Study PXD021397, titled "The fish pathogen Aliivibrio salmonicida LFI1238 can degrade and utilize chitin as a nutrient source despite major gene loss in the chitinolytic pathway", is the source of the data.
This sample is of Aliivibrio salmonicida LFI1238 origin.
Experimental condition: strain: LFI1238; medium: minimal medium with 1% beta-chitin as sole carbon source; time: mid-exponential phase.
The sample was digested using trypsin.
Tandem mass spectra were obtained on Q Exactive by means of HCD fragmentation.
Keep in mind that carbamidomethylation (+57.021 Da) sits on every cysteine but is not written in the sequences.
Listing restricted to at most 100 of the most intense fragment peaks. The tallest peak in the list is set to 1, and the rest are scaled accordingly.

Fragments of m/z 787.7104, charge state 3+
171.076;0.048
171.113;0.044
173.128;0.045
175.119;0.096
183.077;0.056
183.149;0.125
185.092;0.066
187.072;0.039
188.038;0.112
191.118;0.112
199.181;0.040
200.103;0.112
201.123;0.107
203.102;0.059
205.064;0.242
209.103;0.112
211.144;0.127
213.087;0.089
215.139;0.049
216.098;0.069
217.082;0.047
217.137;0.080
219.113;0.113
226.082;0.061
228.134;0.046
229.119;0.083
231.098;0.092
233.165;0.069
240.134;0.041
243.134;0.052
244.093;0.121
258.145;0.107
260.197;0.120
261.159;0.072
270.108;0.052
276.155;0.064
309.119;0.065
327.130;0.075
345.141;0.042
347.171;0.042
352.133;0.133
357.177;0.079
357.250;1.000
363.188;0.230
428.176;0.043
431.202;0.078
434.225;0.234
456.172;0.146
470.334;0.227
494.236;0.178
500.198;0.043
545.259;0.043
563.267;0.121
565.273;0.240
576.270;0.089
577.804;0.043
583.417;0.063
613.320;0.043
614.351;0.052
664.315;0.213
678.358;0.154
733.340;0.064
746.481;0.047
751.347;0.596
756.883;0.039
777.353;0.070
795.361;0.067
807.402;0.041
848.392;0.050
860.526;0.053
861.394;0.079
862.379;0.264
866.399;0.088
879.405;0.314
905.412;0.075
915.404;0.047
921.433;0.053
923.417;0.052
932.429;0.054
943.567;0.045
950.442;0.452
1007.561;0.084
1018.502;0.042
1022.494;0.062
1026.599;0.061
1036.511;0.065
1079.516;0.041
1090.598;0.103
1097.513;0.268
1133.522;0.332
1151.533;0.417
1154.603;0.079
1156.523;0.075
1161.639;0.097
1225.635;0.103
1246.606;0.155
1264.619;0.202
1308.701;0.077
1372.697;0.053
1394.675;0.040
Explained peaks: 171.113 [internal GL]; 191.118 [internal FA-CO]; 200.103 [internal AQ]; 201.123 [internal LD-CO]; 203.102 [a2]; 209.103 [y4-NH3²⁺]; 213.087 [b2-H2O]; 215.139 [internal EL-CO]; 216.098 [internal TN]; 217.082 [internal SE]; 219.113 [internal FA]; 226.082 [internal NE-H2O]; 229.119 [internal LD]; 231.098 [b2]; 233.165 [internal IF-CO]; 243.134 [internal EL]; 244.093 [internal NE]; 258.145 [y2-H2O]; 261.159 [internal IF]; 276.155 [y2]; 327.130 [b3-H2O]; 345.141 [b3]; 347.171 [internal FAQ]; 357.177 [internal NEL]; 363.188 [y3]; 431.202 [y8-H2O²⁺]; 434.225 [y4]; 456.172 [b4-H2O]; 545.259 [y5-H2O]; 563.267 [y5]; 576.270 [b11²⁺]; 664.315 [y6]; 733.340 [y7-H2O]; 751.347 [y7]; 777.353 [b7-H2O]; 795.361 [b7]; 848.392 [b8-H2O]; 861.394 [y8-H2O]; 862.379 [y8-NH3]; 866.399 [b8]; 879.405 [y8]; 905.412 [b9-H2O]; 923.417 [b9]; 932.429 [y9-H2O]; 950.442 [y9]; 1018.502 [b10-H2O]; 1036.511 [b10]; 1097.513 [y10]; 1133.522 [b11-H2O]; 1151.533 [b11]; 1246.606 [b12-H2O]; 1264.619 [b12]
Rank 1: ETNELAHAGLDIFAQSTEASEK - 99%
PTMs: none | Chemical formula: C100H157N27O39 | Theoretical neutral mass: 2360.1132 Da | Precursor error: -1.6 ppm | Bonds covered: 16 of 21 | Protein match: Methyl-accepting chemotaxis citrate transducer (VSAL_II0712, B6ERY2) | Position in protein: 329-350